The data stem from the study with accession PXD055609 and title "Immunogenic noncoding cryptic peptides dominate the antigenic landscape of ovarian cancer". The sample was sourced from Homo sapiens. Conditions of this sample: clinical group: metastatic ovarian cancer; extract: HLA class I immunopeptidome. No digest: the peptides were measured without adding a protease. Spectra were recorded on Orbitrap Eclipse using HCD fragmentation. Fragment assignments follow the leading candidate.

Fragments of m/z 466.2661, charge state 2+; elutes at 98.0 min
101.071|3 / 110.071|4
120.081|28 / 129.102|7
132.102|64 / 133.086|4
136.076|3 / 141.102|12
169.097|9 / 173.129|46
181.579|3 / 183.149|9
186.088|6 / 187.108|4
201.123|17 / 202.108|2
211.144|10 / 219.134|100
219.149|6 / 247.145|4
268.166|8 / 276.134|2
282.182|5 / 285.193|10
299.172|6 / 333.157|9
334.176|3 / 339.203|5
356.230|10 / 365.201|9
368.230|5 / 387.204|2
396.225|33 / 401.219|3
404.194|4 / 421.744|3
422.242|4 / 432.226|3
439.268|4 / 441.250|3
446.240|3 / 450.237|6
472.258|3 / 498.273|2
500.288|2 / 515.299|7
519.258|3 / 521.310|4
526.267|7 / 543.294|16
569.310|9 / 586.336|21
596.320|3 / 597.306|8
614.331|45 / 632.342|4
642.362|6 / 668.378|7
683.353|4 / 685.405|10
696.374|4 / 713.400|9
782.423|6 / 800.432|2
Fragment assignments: 132.10 is y1 +L, 219.13 is y2 +S, 299.17 is b3 +QAV, 396.23 is b4 +P, 543.29 is b5 +F, 642.36 is b6 +V, 713.40 is b7 +A, 800.43 is b8 +S, 201.12 is y2-H2O, 526.27 is b5-NH3, 696.37 is b7-NH3, 782.42 is b8-H2O, 101.07 is a1, 368.23 is a4, 515.30 is a5, 685.41 is a7, 219.15 is int FV-CO, 247.15 is int FV, 268.17 is int AVP, 120.08 is immonium F
Best match: QAVPFVASL
Probability correct: 0.99
Other candidates: none found
Chemical formula: C44H70N10O12
Mass error: +0.2 ppm
Matched intensity: 52%
Cleavages seen: 6 of 8
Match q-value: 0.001
From protein: Baculoviral IAP repeat-containing protein 1 (NAIP, Q13075)
Position in protein: 1194-1202
Precursor neutral mass: 930.518 Da